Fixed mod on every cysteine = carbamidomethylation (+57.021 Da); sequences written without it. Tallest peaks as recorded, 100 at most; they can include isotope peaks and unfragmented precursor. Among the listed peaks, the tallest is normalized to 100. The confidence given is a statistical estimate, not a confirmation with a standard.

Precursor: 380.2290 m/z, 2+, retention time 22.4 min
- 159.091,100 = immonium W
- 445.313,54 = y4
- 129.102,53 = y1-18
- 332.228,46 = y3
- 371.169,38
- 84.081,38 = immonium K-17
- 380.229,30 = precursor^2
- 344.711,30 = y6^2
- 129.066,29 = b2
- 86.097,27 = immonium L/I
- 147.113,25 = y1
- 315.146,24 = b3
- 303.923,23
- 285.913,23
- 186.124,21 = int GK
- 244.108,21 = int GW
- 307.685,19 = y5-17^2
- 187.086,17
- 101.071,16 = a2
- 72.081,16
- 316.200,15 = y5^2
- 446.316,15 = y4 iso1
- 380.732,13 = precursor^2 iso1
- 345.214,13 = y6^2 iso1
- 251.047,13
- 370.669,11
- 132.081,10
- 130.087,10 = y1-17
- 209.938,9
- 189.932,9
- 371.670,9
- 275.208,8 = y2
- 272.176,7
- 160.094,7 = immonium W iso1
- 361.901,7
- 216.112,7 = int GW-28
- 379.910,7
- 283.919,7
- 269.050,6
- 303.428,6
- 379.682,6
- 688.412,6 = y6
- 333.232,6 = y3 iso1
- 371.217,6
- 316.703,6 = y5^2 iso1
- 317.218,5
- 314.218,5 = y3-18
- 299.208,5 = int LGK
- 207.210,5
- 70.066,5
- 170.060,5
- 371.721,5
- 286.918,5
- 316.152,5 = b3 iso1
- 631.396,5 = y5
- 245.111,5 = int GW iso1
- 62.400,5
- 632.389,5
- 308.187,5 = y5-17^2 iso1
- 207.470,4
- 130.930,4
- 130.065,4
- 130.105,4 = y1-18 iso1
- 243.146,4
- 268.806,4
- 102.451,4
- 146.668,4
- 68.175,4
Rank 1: AGWLGKK (99%)
PTMs: none
Error: -0.6 ppm
Share of listed intensity explained: 69%
Cleavages seen: 6 of 6
Source protein: 3-hydroxybutyryl-CoA dehydrogenase (BATR1942_10385, A0ABM5LYR4)
Taxon: Bacillus atrophaeus
Observed mass: 758.443 Da
Order not shown by the fragments: none

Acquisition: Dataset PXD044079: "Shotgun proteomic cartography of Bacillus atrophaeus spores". Sample organism: Bacillus atrophaeus ATCC 9372. Sample conditions: strain: ATCC 9372; material: spores; extract: SDS-PAGE single band, trypsin digest. Cleaved with trypsin. Instrument of acquisition: Q Exactive HF.